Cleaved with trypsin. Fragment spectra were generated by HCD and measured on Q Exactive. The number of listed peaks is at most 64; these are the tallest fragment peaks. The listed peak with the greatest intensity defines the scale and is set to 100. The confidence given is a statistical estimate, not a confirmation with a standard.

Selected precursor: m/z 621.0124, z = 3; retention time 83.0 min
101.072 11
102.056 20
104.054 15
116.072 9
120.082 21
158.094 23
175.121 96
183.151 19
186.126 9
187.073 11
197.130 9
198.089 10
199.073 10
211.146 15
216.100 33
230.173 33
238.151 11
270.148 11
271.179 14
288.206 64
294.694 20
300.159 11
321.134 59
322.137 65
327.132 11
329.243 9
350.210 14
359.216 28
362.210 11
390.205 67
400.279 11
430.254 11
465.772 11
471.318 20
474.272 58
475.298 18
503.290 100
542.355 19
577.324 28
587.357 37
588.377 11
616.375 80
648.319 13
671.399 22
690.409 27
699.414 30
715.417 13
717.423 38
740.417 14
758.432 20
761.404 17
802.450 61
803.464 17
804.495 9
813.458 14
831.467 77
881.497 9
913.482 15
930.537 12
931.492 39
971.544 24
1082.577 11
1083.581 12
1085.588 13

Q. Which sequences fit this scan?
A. [TMT6plex]-C[Carbamidomethyl]LITNVESQLGEIR
Chance of being right: 0.99

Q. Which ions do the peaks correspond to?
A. {"b(2)": 503.290, "y(1)": 175.121, "b(3)": 616.375, "b(5)": 831.467, "b(1)": 390.205, "y(2)": 288.206, "y(7)": 802.450, "y(4)": 474.272, "y(8)": 931.492, "b(4)": 717.423, "y(5)": 587.357, "whole tag": 230.173, "int(TN)": 216.100, "b(4)-H2O": 699.414, "y(1)-NH3": 158.094, "immonium E": 102.056, "a(2)": 475.298, "y(8)-H2O": 913.482, "y(2)-NH3": 271.179, "b(5)-H2O": 813.458, "y(6)": 715.417, "b(6)": 930.537, "int(LGE)": 300.159, "a(3)": 588.377, "a(1)": 362.210, "immonium Q": 101.072, "int(GE)": 187.073, "int(TN-H2O)": 198.089}

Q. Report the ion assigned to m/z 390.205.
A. The ion b(1) gives the peak at m/z 390.205; it corresponds to the first residue (C), charge 1+.

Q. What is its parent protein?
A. Keratin, type I cuticular Ha1 (Krt31, Q61765, Mus musculus), residues 316 to 329; it is shared, with other genes numbering 3.

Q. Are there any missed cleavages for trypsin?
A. No missed sites.